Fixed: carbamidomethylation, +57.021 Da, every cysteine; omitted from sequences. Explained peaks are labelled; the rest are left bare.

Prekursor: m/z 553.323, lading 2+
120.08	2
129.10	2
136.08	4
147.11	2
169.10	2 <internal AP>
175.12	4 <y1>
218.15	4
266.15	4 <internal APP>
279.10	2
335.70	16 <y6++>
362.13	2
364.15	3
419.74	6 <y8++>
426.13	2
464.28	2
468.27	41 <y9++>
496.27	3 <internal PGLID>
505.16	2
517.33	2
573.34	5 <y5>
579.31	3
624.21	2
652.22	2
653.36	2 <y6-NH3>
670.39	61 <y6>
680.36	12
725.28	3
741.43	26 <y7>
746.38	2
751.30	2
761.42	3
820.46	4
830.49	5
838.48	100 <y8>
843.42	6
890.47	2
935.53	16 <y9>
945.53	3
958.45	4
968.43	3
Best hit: VAPPAPGLIDR, very strong
Modified residues: none
Formula: C50H84N14O14
Calculated monoisotopic mass: 1104.6291 Da
Backbone bonds with an ion: 6 of 10
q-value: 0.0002
Precursor neutral mass: 1104.631 Da
Order not shown by the fragments: V1-A2, G7-D10

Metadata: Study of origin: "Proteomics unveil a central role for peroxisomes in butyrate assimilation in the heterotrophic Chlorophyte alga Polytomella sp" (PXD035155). organism=Polytomella sp. SAG 198.80. Sample details: strain: SAG 198.80; material: cells; medium: HBP medium with butyrate (1 gC/L); time: exponential growth phase. The peptides come from proteins digested with trypsin. Acquisition instrument: Q Exactive HF.